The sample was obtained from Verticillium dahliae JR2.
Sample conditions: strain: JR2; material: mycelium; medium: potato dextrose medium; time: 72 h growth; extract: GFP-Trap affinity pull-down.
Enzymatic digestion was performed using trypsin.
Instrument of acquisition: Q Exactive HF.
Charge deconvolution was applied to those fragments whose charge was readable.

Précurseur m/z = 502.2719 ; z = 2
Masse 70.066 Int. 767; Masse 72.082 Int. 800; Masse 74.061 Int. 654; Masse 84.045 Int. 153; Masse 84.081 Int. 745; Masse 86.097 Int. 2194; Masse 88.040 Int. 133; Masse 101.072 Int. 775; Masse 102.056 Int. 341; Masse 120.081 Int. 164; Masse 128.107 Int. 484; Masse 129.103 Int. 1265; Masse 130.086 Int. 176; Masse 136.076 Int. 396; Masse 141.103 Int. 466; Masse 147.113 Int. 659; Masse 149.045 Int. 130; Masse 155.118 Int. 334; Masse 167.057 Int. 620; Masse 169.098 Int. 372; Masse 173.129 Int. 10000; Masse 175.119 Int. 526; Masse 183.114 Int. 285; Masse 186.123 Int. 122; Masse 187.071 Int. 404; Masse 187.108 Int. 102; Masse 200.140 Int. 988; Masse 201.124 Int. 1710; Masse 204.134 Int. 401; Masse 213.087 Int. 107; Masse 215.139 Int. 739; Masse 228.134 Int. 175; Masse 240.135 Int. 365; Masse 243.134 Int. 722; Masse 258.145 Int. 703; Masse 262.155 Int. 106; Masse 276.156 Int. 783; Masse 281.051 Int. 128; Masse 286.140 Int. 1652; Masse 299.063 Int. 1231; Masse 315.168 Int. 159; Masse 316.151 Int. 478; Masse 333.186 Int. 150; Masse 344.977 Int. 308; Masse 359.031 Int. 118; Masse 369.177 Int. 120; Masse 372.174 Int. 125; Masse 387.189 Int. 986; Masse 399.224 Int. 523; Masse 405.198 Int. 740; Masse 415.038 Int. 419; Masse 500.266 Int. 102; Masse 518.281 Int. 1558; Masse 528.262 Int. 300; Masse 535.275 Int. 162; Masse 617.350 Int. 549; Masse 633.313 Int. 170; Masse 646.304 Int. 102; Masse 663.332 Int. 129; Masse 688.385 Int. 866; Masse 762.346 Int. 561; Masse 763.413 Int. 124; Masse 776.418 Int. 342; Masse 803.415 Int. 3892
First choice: TVDAVIEEK 0.90
Cleavages seen: 7 of 8; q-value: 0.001; Observed mass: 1002.529 Da; Residues the ladder does not order: T1-V2
Explained peaks:
- 72.082: Imm-V
- 74.061: a1
- 84.045: Imm-E-H2O
- 84.081: Imm-K-NH3
- 86.097: Imm-L/I
- 88.040: Imm-D
- 102.056: Imm-E
- 129.103: y1-H2O
- 130.086: y1-NH3
- 147.113: y1
- 173.129: a2
- 183.114: b2-H2O
- 187.071: internal DA
- 201.124: b2
- 215.139: internal IE-CO
- 243.134: internal IE
- 258.145: y2-H2O
- 276.156: y2
- 286.140: internal VDA
- 316.151: b3
- 369.177: b4-H2O
- 372.174: internal IEE
- 387.189: b4
- 399.224: internal DAVI
- 405.198: y3
- 500.266: y4-H2O
- 518.281: y4
- 617.350: y5
- 688.385: y6
- 803.415: y7